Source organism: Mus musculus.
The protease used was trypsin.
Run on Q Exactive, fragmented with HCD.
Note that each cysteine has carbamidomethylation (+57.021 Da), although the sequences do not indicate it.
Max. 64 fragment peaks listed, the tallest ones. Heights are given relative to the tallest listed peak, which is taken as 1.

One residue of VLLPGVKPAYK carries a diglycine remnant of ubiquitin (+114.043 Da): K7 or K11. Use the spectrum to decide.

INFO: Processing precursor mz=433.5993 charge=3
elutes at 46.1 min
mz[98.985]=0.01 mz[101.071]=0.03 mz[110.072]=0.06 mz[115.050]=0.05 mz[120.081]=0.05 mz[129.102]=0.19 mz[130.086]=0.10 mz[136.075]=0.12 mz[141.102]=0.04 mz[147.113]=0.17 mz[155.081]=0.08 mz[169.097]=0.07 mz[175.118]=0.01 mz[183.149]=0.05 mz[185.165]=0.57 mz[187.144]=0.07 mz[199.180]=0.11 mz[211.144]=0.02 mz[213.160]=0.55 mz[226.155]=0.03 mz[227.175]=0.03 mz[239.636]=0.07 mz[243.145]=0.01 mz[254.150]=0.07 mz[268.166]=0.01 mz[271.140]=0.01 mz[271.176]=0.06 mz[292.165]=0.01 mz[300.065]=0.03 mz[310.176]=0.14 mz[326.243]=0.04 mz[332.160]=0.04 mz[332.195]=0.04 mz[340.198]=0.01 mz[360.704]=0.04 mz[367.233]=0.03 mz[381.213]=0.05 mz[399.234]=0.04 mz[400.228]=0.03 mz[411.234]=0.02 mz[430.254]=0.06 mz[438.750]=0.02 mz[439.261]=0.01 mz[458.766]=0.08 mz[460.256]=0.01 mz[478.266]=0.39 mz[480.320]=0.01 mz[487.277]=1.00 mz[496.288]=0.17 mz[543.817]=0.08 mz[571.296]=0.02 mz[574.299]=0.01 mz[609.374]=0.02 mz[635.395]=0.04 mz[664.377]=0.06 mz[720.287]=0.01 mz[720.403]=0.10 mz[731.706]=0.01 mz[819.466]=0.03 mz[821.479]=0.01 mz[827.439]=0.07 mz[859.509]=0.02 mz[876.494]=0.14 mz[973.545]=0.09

The modified site is K7, giving VLLPGVK[GG]PAYK. The modification must be on K7, not on K11, to fit y1 at 147.113, y2 at 310.176 and y4 at 478.266.

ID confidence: 99%
Assigned peaks: 129.102 is y1-H2O; 130.086 is y1-NH3; 136.075 is imm. Y; 141.102 is internal-PA-CO; 147.113 is y1; 155.081 is internal-PG; 169.097 is internal-PA; 183.149 is internal-LP-CO; 185.165 is a2; 199.180 is internal-LL-CO; 211.144 is internal-LP; 213.160 is b2; 227.175 is internal-LL; 239.636 is y4(2+); 254.150 is internal-PGV; 268.166 is internal-LPG; 292.165 is y2-H2O; 310.176 is y2; 326.243 is b3; 332.160 is internal-PAY; 340.198 is internal-K[GG]P; 360.704 is y5(2+); 367.233 is internal-LPGV; 381.213 is y3; 399.234 is internal-GVK[GG]; 411.234 is internal-K[GG]PA; 438.750 is y7(2+); 460.256 is y4-H2O; 478.266 is y4; 480.320 is b5; 487.277 is y8(2+); 496.288 is internal-PGVK[GG]; 543.817 is y9(2+); 574.299 is internal-K[GG]PAY; 664.377 is internal-PGVK[GG]PA; 720.403 is y5; 819.466 is y6; 876.494 is y7; 973.545 is y8